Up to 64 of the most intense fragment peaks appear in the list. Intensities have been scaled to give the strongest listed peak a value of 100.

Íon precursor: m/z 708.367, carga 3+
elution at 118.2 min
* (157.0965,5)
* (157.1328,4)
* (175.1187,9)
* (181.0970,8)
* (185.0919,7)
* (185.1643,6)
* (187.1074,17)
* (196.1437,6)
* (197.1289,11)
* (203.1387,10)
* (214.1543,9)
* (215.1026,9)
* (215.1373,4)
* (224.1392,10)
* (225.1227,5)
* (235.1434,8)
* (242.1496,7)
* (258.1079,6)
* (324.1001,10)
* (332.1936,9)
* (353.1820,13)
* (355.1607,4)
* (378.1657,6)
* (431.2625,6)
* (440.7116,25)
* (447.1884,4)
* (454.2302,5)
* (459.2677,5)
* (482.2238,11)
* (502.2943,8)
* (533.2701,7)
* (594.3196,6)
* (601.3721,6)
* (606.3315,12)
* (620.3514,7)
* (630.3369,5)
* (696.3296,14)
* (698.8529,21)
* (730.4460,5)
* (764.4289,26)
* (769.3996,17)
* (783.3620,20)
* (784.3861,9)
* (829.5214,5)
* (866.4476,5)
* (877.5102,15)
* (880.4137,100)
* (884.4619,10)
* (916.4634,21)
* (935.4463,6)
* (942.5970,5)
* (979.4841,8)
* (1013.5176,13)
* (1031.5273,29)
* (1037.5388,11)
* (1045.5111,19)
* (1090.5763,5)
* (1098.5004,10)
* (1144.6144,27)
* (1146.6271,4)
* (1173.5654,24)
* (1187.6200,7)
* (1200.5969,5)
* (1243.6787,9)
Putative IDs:
#1 VAQIAHYTFIVPSYETQR	0.99
Calculated monoisotopic mass: 2122.0847 Da; Matched intensity: 38%; Backbone bonds with an ion: 9 of 17
Peak assignments: 175.1187 = y1, 440.7116 = y7++, 533.2701 = y4, 620.3514 = b6, 696.3296 = y5, 783.3620 = y6, 866.4476 = b8-H2O, 880.4137 = y7, 884.4619 = b8, 979.4841 = y8, 1013.5176 = b9-H2O, 1031.5273 = b9, 1144.6144 = b10, 1243.6787 = b11
Probable second peptide in the scan: QLQEFYFNAVR, charge 2, m/z 707.86; its peaks: 242.1496 = b2, 459.2677 = y4, 606.3315 = y5, 769.3996 = y6, 916.4634 = y7, 1045.5111 = y8, 1173.5654 = y9

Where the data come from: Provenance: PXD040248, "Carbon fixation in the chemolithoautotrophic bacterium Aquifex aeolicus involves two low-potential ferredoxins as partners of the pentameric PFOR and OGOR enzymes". Sample organism: Aquifex aeolicus. Conditions of this sample: strain: VF5; material: cells; medium: SME mineral medium with thiosulfate under H2/CO2; time: late exponential phase; extract: total protein extract (5% SDS), S-Trap digestion. For digestion, trypsin was used. Acquisition details: instrument Q Exactive, fragmentation HCD.